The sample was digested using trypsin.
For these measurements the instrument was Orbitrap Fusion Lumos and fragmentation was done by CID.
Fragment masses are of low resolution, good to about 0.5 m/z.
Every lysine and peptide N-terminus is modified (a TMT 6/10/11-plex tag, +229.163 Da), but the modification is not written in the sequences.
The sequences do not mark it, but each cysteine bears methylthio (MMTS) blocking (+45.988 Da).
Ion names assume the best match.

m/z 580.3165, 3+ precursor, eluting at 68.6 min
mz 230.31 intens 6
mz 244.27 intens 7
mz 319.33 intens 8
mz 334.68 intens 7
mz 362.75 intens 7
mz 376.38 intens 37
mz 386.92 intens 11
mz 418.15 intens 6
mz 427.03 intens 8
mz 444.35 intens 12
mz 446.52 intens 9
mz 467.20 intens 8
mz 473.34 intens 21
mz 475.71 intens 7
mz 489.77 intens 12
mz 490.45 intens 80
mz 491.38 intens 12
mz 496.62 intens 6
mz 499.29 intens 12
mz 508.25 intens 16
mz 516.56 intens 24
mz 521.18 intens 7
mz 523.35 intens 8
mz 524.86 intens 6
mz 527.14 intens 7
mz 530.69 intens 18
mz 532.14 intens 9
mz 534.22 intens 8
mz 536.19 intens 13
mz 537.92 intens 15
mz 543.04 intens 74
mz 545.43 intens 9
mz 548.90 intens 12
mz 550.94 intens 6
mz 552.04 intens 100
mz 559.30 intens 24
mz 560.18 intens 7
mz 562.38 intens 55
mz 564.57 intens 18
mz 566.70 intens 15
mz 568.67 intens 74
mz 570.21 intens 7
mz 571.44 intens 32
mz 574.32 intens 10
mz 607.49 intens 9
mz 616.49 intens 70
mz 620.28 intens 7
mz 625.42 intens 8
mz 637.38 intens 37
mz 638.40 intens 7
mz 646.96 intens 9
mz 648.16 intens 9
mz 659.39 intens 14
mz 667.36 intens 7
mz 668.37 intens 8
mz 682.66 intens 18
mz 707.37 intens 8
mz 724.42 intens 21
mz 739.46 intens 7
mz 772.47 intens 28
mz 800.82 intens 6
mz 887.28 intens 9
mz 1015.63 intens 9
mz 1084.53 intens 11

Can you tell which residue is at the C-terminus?
Lysine [K].

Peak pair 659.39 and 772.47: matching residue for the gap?
Subtraction gives 113.08, which matches the residue mass of leucine or isoleucine (L/I) (113.08).

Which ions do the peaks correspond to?
376.38 y1+
490.45 y2+
637.38 y3+
319.33 y3++
724.42 y4+
362.75 y4++
427.03 y5++
659.39 b4+
772.47 b5+
386.92 b5++
444.35 b6++
1015.63 b7+
508.25 b7++
552.04 b8++
625.42 b9++
682.66 b10++
473.34 y2-NH3+
707.37 y4-NH3+
499.29 b7-H2O++
1084.53 b8-H2O+
543.04 b8-H2O++
616.49 b9-H2O++
574.32 p-H2O+++
491.38 y2+ isotope
638.40 y3+ isotope

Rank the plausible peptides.
1. NLSDIDQSFNK 99%

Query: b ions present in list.
b4, b5, b6, b7, b8, b9 and b10.

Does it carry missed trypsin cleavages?
No.

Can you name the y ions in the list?
y1, y2, y3, y4 and y5.